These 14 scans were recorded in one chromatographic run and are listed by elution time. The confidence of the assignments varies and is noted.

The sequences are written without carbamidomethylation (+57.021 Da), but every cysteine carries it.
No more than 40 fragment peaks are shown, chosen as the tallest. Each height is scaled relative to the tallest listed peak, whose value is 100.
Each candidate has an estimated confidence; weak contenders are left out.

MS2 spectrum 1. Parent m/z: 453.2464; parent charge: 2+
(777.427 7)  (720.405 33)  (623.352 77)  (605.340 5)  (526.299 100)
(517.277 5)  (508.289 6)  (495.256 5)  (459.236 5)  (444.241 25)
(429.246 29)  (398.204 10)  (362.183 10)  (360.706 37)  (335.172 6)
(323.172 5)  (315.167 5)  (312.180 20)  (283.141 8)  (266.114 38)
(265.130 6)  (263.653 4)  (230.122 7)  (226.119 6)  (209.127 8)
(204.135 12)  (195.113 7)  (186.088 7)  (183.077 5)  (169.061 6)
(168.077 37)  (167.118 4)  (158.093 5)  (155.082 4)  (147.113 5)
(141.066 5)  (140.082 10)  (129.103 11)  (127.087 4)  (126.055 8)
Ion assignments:
y1	147.113
y2	204.135
y4	429.246
y5	526.299
y5++	263.653
y6	623.352
y6++	312.180
y7	720.405
y7++	360.706
y8	777.427
b2	186.088
b3	283.141
y1-H2O	129.103
y3-NH3	315.167
b2-H2O	168.077
b2-NH3	169.061
b3-H2O	265.130
b3-NH3	266.114
b4-H2O	362.183
b5-H2O	459.236
a2	158.093
precursor-H2O++	444.241
internal GP-CO	127.087
internal GP	155.082
internal PP-CO	167.118
internal PP	195.113
internal PQ	226.119
internal PPQ	323.172
internal PPPPQ	517.277
Sequence: QGPPPPQGK - 99%

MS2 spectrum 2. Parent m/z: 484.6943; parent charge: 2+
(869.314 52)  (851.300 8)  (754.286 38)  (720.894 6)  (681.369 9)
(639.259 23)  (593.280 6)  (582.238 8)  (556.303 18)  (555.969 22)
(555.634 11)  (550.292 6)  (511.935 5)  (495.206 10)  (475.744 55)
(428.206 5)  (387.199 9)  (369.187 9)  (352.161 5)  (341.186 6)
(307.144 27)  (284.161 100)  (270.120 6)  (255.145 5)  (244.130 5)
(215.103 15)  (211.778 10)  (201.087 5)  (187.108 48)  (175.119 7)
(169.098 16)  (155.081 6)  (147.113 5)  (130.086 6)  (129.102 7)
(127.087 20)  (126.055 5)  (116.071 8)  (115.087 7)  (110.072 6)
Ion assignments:
y1	147.113
y2	307.144
y4	495.206
y5	582.238
y6	639.259
y7	754.286
y8	869.314
b2	215.103
y1-H2O	129.102
y1-NH3	130.086
y8-H2O	851.300
a2	187.108
Sequence: VDN(deam)GSGMCK - 99%

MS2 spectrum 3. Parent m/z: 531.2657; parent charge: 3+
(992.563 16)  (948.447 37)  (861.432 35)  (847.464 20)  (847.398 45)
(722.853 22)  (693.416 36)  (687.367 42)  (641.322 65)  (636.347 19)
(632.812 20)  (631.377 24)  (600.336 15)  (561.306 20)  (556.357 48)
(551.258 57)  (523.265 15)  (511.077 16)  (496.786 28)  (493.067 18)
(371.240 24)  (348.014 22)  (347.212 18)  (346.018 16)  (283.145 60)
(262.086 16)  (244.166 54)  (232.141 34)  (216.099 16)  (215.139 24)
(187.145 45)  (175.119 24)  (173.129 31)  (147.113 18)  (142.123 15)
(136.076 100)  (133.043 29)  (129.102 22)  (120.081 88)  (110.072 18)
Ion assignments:
y1	175.119
y3	371.240
y5	556.357
y6	693.416
y6++	347.212
y9	992.563
y9++	496.786
y10++	561.306
y11++	641.322
y12++	722.853
y11-NH3++	632.812
a2	283.145
H immonium	110.072
F immonium	120.081
C(cam) immonium	133.043
Y immonium	136.076
Sequence: FYCEGELHGKPVR - 90%

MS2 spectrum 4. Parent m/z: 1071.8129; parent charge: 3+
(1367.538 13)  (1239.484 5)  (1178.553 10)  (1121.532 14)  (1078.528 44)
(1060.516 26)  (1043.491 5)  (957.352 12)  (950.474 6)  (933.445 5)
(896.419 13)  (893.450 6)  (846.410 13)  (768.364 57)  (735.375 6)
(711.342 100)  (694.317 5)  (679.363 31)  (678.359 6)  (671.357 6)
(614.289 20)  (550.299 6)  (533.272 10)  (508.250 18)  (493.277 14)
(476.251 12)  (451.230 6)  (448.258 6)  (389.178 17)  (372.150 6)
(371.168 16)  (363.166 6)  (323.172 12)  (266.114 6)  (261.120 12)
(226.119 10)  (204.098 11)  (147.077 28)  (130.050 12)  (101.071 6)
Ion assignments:
y1	147.077
y2	204.098
y3	261.120
y4	389.178
y6	614.289
y7	711.342
y8	768.364
y9	896.419
y11	1121.532
y12	1178.553
b5	493.277
b6	550.299
b8	735.375
b10	950.474
b11	1078.528
y1-NH3	130.050
y4-H2O	371.168
y4-NH3	372.150
y7-NH3	694.317
b3-NH3	266.114
b4-NH3	363.166
b5-NH3	476.251
b6-NH3	533.272
b9-NH3	846.410
b10-NH3	933.445
b11-H2O	1060.516
a1	101.071
internal QP	226.119
internal PPQ	323.172
internal PPQQ	451.230
internal PQQGP	508.250
Sequence: QGPPLGGQQSQPSAGDGNQDDGPQQGPPQQGGQ as its M+1 isotope - 40%; alternatively QGPPLGGQQSQPSAGDGN(deam)QDDGPQQGPPQQGGQ - 30%; alternatively QGPPLGGQQSQPSAGDGNQ(deam)DDGPQQGPPQQGGQ - 20%

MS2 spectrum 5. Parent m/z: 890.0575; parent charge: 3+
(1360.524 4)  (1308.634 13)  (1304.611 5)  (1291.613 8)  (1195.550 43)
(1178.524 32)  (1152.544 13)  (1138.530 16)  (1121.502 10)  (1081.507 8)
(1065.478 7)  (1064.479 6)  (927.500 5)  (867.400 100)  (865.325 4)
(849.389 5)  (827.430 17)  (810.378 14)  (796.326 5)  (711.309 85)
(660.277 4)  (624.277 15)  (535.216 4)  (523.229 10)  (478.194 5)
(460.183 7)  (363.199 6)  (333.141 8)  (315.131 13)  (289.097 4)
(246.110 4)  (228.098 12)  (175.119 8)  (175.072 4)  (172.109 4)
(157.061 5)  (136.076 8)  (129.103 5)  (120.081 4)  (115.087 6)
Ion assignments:
y1	175.119
y3	363.199
y4	523.229
y5	624.277
y6	711.309
y7	810.378
y8	867.400
y10	1081.507
y11	1138.530
y12	1195.550
y13	1308.634
b2	175.072
b3	246.110
b4	333.141
b15	1360.524
y8-H2O	849.389
y10-NH3	1064.479
y11-NH3	1121.502
y12-NH3	1178.524
y13-NH3	1291.613
b2-H2O	157.061
b3-H2O	228.098
b4-H2O	315.131
b5-H2O	478.194
b6-H2O	535.216
b9-H2O	796.326
internal CQ	289.097
F immonium	120.081
Y immonium	136.076
y10-NH3 M+1	1065.478
Sequence: SSASYGGGFGGGSCQLGGGR(cit)GVSTCSTR - 99%

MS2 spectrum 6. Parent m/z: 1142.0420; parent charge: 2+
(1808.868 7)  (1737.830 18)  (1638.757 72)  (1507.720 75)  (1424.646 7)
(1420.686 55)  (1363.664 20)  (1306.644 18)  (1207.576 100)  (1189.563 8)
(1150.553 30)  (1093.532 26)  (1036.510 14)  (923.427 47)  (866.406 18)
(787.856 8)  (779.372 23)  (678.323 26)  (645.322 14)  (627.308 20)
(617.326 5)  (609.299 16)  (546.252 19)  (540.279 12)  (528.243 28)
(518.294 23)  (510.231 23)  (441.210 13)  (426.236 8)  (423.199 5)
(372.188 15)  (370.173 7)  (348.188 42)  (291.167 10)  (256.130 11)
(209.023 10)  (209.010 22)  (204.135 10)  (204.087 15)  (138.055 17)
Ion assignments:
y2	204.135
y3	291.167
y4	348.188
y6	518.294
y7	678.323
y8	779.372
y9	866.406
y10	923.427
y11	1036.510
y12	1093.532
y13	1150.553
y14	1207.576
y15	1306.644
y16	1363.664
y17	1420.686
y18	1507.720
y19	1638.757
y20	1737.830
y21	1808.868
b7	546.252
b8	645.322
y14-H2O	1189.563
b3-H2O	256.130
b5-H2O	370.173
b7-H2O	528.243
b8-H2O	627.308
a8	617.326
Sequence: SSVGGSAVMSGGVGGGLGSTCGLGSGK - 99%

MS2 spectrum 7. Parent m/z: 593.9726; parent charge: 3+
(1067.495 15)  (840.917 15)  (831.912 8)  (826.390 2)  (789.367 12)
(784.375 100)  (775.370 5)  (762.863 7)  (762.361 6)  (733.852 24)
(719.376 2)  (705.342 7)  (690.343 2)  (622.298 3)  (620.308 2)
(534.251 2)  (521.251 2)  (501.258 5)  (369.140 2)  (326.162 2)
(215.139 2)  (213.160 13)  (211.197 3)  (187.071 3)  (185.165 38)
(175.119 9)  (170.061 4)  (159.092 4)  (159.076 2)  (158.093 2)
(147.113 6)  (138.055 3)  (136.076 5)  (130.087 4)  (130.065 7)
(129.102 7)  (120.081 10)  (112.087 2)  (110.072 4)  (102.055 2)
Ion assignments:
y1	175.119
y4	521.251
y5	622.298
y7	826.390
y10	1067.495
y10++	534.251
y12++	705.342
y13++	733.852
y14++	784.375
y15++	840.917
b2	213.160
y1-NH3	158.093
y14-H2O++	775.370
y15-H2O++	831.912
a2	185.165
internal TG	159.076
internal LT	215.139
internal TGWR	501.258
R-NH3 immonium	112.087
F immonium	120.081
W immonium	159.092
Sequence: VLTGWRPGSGFTNTMR - 99%

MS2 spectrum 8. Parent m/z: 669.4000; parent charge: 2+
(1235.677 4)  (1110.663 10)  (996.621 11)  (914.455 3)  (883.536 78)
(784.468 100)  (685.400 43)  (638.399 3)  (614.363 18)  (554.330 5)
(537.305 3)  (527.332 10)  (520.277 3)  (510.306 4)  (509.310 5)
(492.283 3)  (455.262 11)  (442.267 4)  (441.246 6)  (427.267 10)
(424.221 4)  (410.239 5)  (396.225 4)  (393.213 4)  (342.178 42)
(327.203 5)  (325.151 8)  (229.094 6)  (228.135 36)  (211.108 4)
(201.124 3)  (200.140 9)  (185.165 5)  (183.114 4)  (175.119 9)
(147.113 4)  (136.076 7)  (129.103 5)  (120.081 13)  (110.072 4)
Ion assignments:
y1	175.119
y5	527.332
y6	614.363
y7	685.400
y8	784.468
y9	883.536
y9++	442.267
y10	996.621
y11	1110.663
b2	228.135
b3	342.178
b4	455.262
b5	554.330
y5-NH3	510.306
b2-NH3	211.108
b3-NH3	325.151
b5-NH3	537.305
a2	200.140
a4	427.267
internal NN	229.094
internal NLV	327.203
internal NNLV	441.246
Sequence: LNNLVVASPIAAR - 99%

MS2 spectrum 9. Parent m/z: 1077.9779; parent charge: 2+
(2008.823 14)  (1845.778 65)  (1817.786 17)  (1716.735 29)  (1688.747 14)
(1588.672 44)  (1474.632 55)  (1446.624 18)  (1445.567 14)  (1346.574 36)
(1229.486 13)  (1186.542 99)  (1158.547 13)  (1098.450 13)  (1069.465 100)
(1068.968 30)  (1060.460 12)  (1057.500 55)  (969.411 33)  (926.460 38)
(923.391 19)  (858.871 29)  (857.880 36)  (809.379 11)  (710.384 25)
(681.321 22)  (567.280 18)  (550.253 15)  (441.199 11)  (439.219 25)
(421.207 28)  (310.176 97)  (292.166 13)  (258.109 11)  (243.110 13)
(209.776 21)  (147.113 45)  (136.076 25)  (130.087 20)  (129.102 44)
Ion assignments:
y1	147.113
y2	310.176
y3	439.219
y4	567.280
y5	681.321
y6	809.379
y7	969.411
y8	1098.450
y9	1229.486
y11	1445.567
y13++	857.880
b4	441.199
b6	710.384
b8	926.460
b9	1057.500
b10	1186.542
b11	1346.574
b12	1474.632
b13	1588.672
b14	1716.735
b14++	858.871
b15	1845.778
b15++	923.391
b16	2008.823
y1-H2O	129.102
y1-NH3	130.087
y2-H2O	292.166
y3-H2O	421.207
y4-NH3	550.253
a10	1158.547
a14	1688.747
a15	1817.786
precursor-H2O++	1068.968
precursor-NH3++	1069.465
internal QN	243.110
internal QE	258.109
Y immonium	136.076
Sequence: (pyro)-QLSELRSEMECQNQEYK - 99%

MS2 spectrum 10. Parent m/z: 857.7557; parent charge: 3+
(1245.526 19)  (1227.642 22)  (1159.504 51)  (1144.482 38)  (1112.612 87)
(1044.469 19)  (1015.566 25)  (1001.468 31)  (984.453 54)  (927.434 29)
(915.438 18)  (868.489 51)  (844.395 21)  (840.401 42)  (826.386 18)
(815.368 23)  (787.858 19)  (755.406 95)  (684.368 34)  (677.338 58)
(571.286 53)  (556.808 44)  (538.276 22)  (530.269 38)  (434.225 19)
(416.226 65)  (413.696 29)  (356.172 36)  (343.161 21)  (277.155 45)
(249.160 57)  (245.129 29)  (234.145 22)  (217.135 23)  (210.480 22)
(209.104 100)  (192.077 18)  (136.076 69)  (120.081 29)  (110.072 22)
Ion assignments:
y2	234.145
y4	434.225
y5	571.286
y6	684.368
y7	755.406
y8	868.489
y9	1015.566
y10	1112.612
y10++	556.808
y11	1227.642
y4-NH3++	209.104
internal AHF	356.172
H immonium	110.072
F immonium	120.081
Sequence: DGKAHFSISNSAEDPFIAIHAESK - 90%

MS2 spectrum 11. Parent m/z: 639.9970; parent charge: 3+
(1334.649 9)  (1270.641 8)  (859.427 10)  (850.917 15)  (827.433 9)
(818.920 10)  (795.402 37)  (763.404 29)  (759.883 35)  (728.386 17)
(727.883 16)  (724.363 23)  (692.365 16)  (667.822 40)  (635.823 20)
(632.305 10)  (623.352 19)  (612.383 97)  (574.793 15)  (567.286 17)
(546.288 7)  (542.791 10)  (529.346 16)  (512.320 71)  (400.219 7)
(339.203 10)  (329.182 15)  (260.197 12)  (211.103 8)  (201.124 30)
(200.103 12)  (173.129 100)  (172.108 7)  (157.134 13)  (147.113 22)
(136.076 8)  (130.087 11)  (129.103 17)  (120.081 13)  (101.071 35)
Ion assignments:
y1	147.113
y2	260.197
y10++	574.793
y11++	632.305
y12	1334.649
y12++	667.822
y13++	724.363
y14++	759.883
y15++	795.402
y16++	859.427
b2	201.124
b3	329.182
b4	400.219
y1-H2O	129.103
y1-NH3	130.087
y10-CH4SO++	542.791
y12-CH4SO	1270.641
y12-CH4SO++	635.823
y13-CH4SO++	692.365
y14-CH4SO++	727.883
y15-CH4SO++	763.404
y16-CH4SO++	827.433
y16-NH3++	850.917
a2	173.129
internal QA-CO	172.108
internal QA	200.103
Q immonium	101.071
y14-CH4SO++ M+1	728.386
Sequence: SLQAAIADAEQRGEM(ox)ALK - 99%

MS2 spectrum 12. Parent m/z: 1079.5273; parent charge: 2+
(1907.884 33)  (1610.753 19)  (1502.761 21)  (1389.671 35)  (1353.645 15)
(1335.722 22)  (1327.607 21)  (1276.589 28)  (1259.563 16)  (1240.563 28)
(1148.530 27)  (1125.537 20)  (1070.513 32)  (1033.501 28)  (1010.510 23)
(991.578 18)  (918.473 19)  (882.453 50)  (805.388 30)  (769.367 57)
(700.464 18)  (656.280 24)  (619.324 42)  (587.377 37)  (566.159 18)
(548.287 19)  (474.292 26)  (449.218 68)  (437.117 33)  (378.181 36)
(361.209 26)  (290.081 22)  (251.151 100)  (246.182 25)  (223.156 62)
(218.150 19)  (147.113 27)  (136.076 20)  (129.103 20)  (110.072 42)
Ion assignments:
y1	147.113
y2	218.150
y3	378.181
y4	449.218
y5	548.287
y6	619.324
y8	805.388
y9	918.473
y10	1033.501
y11	1148.530
y12	1276.589
y13	1389.671
y14	1502.761
y18	1907.884
b2	251.151
b6	656.280
b7	769.367
b8	882.453
b9	1010.510
b10	1125.537
b11	1240.563
b12	1353.645
b15	1610.753
y1-H2O	129.103
y12-NH3	1259.563
a2	223.156
precursor-H2O++	1070.513
H immonium	110.072
Sequence: HLSCSALLQDN(deam)IADAVACAK - 90%

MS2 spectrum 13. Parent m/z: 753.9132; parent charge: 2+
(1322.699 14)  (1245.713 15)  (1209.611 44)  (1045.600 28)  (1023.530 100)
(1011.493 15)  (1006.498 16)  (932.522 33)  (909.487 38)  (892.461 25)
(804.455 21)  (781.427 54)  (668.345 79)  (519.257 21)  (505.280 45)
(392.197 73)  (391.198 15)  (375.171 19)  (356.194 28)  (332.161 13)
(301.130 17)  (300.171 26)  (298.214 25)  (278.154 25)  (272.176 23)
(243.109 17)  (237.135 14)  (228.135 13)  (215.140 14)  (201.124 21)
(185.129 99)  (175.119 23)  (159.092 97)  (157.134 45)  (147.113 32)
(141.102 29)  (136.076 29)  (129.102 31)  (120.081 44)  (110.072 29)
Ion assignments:
y1	147.113
y2	278.154
y3	392.197
y4	505.280
y5	668.345
y6	781.427
y7	909.487
y8	1023.530
y9	1209.611
y10	1322.699
b2	185.129
b3	298.214
y1-H2O	129.102
y3-NH3	375.171
y7-NH3	892.461
y8-NH3	1006.498
a2	157.134
internal IN	228.135
internal NQ	243.109
internal LW-CO	272.176
internal LW	300.171
internal WN	301.130
internal NQL	356.194
internal YIN	391.198
internal NQLY	519.257
Y immonium	136.076
W immonium	159.092
Sequence: LALWNQLYINMK - 99%

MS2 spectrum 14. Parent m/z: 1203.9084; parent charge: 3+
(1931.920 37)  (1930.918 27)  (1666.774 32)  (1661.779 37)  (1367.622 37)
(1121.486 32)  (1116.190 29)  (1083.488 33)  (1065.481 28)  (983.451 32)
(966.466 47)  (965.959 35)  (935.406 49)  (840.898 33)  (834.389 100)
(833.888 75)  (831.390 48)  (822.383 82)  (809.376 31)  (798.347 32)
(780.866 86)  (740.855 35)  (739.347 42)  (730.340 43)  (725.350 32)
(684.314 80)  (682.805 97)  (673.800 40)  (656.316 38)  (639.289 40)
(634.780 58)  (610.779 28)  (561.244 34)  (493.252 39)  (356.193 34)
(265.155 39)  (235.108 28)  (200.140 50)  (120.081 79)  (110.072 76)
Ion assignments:
y2	265.155
y16	1930.918
y16++	965.959
b3	356.193
b4	493.252
b5	656.316
b8	1083.488
b9++	610.779
b10++	639.289
b11++	682.805
b12++	739.347
b8-H2O	1065.481
b11-H2O++	673.800
b12-H2O++	730.340
b13-H2O++	780.866
b14-H2O	1661.779
b14-H2O++	831.390
a2	200.140
H immonium	110.072
F immonium	120.081
y16++ M+1	966.466
y16 M+1	1931.920
Sequence: NLQHYYTYHGSLTTPPCTENVHWFVLADFV - 90%

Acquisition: Organism of origin: Homo sapiens. Fragmentation used: HCD.